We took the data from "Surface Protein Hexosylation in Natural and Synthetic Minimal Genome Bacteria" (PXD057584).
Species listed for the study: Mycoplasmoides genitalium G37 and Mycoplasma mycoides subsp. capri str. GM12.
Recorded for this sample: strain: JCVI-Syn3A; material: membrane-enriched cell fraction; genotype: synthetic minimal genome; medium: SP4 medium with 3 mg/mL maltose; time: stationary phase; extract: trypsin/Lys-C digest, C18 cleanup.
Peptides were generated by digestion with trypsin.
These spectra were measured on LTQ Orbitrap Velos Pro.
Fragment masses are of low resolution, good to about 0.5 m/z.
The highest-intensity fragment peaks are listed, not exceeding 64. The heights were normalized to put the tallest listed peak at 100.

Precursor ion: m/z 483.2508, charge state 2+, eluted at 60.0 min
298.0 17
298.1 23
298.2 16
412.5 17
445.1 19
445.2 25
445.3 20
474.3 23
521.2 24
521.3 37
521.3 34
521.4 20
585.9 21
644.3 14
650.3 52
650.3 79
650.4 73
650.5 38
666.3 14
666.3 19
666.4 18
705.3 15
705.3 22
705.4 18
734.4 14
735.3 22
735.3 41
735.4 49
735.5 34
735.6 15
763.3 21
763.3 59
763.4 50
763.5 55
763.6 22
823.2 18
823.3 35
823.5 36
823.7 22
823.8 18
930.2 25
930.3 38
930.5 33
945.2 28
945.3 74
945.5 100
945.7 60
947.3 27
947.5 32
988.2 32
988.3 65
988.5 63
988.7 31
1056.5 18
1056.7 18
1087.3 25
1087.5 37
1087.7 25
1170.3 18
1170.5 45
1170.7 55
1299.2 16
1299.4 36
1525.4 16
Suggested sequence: DSLEFLNK (prob. 75%); anything else (prob. 25%)
Fragment ions: b3-H2O = 298.1, b4 = 445.2, prec-H2O++ = 474.3, y4 = 521.3, y5 = 650.3, b6 = 705.3, y6 = 763.3